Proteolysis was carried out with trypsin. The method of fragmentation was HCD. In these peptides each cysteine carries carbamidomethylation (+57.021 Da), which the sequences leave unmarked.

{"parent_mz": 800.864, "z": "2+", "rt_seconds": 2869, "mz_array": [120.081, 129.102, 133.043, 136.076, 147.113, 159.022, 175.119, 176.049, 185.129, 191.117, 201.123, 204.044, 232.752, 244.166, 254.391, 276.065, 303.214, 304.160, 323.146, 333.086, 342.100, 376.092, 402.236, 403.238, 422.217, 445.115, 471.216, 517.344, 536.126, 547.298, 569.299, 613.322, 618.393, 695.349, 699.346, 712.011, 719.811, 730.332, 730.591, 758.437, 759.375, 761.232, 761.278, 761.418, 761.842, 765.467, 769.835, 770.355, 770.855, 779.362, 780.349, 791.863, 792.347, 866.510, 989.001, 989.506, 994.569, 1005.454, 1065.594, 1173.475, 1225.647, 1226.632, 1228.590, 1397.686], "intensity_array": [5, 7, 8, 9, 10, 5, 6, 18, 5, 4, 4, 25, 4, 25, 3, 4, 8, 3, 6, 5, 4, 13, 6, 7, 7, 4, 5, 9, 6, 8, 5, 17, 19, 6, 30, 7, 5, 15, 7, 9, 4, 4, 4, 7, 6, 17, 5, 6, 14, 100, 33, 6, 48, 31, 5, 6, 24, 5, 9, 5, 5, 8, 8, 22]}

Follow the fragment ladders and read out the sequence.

For the precursor at m/z 800.864 in charge state 2+, the neutral mass is 1599.713 Da.

Take water plus a proton (19.018) as the start and read the y series from the C-terminus:
y1 147.113: +128.095 = K
y2 303.214: +156.101 = R
y4 517.344: +214.130 = a mass that would fit L/I + T
y5 618.393: +101.049 = T
y6 765.467: +147.074 = F
y7 866.510: +101.043 = T
y8 994.569: +128.059 = Q
y10 1225.647: +231.078 = a mass that would fit A + C(+57.02)
y12 1397.686: +172.039 = a mass that would fit D + G
Going from the last y ion to the whole peptide (MH+): 203.03 = C(+57.02) with the terminal +43.01

b-ion series, N-terminus onward, starting at 1.007 (a proton):
b1 204.044: +203.037 = C(+57.02) with the terminal +43.01
b3 376.092: +172.048 = a mass that would fit D + G
b4 536.126: +160.034 = C(+57.02)

Given the precursor mass, the b ion at 536.126 and the y ion at 994.569 break bonds that are 71.03 apart: A

The steps fix [Carbamyl]-C<172.048>CAQTFT<214.130>RK, where a mass stands for residues that they leave open.

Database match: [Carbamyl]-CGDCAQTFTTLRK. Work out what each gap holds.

GD weighs 172.048, for the gap of 172.048.
TL weighs 214.132, for the gap of 214.130.
Whole peptide: calculated 1599.713 Da, measured 1599.713.

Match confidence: firm
Peak labels:
* 120.08 = imm. F
* 129.10 = y1-H2O
* 133.04 = imm. C(cam)
* 147.11 = y1
* 176.05 = a1
* 204.04 = b1
* 276.07 = internal DC
* 303.21 = y2
* 333.09 = internal GDC
* 376.09 = b3
* 517.34 = y4
* 536.13 = b4
* 613.32 = y10(2+)
* 618.39 = y5
* 699.35 = y12(2+)
* 765.47 = y6
* 791.86 = precursor-H2O(2+)
* 792.35 = precursor-NH3(2+)
* 866.51 = y7
* 994.57 = y8
* 1225.65 = y10
* 1397.69 = y12